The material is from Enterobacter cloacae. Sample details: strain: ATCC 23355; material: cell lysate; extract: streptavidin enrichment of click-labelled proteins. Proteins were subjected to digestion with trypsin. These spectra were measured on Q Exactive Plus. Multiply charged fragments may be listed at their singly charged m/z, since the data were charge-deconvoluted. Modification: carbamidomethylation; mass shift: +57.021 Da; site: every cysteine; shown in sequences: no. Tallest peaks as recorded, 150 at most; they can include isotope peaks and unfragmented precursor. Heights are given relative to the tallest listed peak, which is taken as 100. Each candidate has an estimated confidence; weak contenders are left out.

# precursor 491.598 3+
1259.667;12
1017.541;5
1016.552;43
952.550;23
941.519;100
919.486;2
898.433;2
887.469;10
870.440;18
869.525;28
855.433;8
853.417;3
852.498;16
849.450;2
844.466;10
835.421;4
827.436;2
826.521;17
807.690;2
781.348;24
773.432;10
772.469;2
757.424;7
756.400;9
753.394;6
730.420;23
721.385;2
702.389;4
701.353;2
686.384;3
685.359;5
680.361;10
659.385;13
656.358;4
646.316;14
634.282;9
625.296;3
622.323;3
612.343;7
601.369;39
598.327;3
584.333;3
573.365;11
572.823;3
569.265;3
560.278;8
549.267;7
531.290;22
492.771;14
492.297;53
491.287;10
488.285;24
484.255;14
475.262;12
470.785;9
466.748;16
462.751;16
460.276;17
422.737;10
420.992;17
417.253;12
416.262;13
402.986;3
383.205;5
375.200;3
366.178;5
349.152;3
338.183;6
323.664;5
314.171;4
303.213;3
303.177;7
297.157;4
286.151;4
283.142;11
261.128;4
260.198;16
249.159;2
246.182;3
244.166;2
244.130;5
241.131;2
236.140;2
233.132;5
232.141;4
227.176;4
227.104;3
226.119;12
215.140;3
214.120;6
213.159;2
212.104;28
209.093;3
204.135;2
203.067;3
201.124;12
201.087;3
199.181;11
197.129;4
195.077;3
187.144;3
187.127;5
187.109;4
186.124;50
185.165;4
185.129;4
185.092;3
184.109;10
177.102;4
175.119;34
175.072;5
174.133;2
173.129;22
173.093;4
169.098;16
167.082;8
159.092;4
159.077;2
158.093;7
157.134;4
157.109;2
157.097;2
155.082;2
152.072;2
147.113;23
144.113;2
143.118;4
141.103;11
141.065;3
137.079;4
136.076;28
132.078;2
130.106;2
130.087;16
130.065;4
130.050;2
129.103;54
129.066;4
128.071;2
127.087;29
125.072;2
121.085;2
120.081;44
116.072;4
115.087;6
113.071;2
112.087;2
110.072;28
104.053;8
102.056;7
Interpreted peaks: y1 +K = 147.113, y2 +L = 260.198, y4 +AE = 460.276, y5 +L = 573.365, y8 +AQM(ox) = 919.486, y9 +P = 1016.552, y10 2+ +K = 572.823, y11 +D = 1259.667, b2 +NV = 214.120, b7 = 753.394, y1-H2O = 129.103, y1-NH3 = 130.087, y6-H2O = 702.389, y9-CH4SO = 952.550, a2 = 186.124, imm(E) = 102.056, imm(M) = 104.053, a2 M+1 = 187.127
Matches:
#1 NVDKPAQM(ox)LAELK | 99%
Elemental formula: C63H109N17O21S; Calculated monoisotopic mass: 1471.7705 Da; Matched intensity: 20%; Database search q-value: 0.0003; Order taken from the database: N1-V2, A6-Q7, A10-E11